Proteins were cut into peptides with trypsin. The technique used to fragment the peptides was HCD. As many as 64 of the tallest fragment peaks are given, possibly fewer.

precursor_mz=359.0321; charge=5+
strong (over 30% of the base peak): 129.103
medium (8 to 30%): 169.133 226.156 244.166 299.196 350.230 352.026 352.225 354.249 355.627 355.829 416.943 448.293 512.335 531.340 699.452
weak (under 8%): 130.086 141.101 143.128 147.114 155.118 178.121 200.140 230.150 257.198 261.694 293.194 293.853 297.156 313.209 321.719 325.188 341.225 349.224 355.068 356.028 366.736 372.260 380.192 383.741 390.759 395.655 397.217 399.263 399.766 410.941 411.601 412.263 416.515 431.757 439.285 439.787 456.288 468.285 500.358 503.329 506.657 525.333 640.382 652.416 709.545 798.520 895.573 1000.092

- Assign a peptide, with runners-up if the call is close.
  1. KAGGTKPKKPVGAAKKPK 0.99

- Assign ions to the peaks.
  y1 (147.114), y2 (244.166), y3 (372.260), y4 (500.358), y6 2+ (321.719), y7 (699.452), y7 2+ (350.230), y8 (798.520), y8 2+ (399.766), y9 (895.573), y9 2+ (448.293), y9 3+ (299.196), y10 2+ (512.335), y12 3+ (416.943), y16 3+ (531.340), b2 (200.140), b7 (640.382), y1-H2O (129.103), y1-NH3 (130.086), y2-H2O (226.156), y3-H2O (354.249), y3-NH3 2+ (178.121), y6-NH3 2+ (313.209), b4-NH3 (297.156), b5-H2O (397.217), b9-H2O 2+ (439.787), p-NH3 5+ (355.627), internal PVGA (325.188), p-NH3 5+ isotope (355.829), p-NH3 5+ 2nd isotope (356.028)